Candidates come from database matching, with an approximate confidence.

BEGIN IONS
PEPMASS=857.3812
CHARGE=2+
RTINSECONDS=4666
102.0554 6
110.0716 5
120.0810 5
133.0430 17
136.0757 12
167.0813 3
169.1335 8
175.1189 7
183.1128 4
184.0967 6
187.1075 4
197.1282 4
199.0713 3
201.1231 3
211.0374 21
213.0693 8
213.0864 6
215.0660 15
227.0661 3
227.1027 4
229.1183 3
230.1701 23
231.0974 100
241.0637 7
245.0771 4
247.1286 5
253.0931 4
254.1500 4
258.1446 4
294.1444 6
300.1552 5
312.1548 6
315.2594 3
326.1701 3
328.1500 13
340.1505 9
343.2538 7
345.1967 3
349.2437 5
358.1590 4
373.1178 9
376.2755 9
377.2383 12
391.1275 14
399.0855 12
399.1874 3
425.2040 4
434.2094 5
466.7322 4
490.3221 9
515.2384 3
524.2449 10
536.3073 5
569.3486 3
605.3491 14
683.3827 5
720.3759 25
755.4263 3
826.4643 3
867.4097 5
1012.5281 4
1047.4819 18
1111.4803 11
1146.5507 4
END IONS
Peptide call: [+229.1629]-FIDDM[+15.9949]EDVLC[+57.0215]PD
Confidence: 99%
Other possibilities: n/a
PTMs: a TMT 6/10/11-plex tag on the N-terminus, oxidation on M5 and carbamidomethylation on C10 | Formula: C70[13C]4H113N14[15N]O27S2 | Calculated monoisotopic mass: 1712.7476 Da | Mass error: +0.1 ppm | Share of listed intensity explained: 51% | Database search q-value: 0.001 | Protein's organism: Homo sapiens | Peptide ends: one end was not made by the enzyme
Fragment matches: 231.0974 = y2; 391.1275 = y3; 377.2383 = b1; 490.3221 = b2; 605.3491 = b3; 720.3759 = b4; 867.4097 = b5; 1111.4803 = b7; 213.0864 = y2-H2O; 373.1178 = y3-H2O; 1047.4819 = b7-CH4SO; 1146.5507 = b8-CH4SO; 349.2437 = a1; 102.0554 = immonium E; 120.0810 = immonium F; 133.0430 = immonium C(cam); 230.1701 = intact tag

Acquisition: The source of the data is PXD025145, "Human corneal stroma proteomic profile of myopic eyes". The material is from Homo sapiens. The sample: run type: fraction series; material: corneal stroma tissue (surgical lenticule); clinical group: myopia; tmt channels: low myopia (3 pools) and high myopia (3 pools); fraction: fraction 2. enzyme=trypsin. Which instrument and fragmentation? Q Exactive and HCD.